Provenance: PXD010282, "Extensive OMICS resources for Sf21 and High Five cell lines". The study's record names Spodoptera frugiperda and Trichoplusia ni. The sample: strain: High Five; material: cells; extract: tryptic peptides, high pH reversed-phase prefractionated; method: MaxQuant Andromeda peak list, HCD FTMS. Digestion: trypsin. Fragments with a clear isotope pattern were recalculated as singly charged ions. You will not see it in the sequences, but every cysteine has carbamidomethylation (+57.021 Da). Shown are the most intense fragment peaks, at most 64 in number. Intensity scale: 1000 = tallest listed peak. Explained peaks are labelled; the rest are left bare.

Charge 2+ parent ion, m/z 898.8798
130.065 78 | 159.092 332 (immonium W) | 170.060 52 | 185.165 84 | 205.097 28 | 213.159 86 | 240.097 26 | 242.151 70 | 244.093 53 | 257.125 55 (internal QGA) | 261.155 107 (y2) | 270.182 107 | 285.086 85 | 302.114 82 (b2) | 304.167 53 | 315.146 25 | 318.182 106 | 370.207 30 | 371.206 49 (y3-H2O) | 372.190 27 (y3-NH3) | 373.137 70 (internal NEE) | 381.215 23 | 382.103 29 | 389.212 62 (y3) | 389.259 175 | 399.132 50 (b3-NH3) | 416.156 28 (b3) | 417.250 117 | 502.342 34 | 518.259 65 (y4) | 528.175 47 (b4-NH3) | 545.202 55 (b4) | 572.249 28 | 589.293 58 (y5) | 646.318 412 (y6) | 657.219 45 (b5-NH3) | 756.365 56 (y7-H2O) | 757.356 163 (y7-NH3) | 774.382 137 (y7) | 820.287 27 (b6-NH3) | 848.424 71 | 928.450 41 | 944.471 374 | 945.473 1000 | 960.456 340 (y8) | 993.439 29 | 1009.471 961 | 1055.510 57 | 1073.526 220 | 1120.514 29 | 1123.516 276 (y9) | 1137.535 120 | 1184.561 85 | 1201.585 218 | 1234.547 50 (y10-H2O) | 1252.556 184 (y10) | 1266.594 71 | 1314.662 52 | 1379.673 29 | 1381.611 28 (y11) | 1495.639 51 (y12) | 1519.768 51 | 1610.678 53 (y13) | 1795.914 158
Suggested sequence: WDNEEYWQGAEQNK, 99%
Modified residues: none | Formula: C79H105N21O28 | Error: +0.7 ppm | Intensity explained: 37% | Bond coverage: 12 of 13 | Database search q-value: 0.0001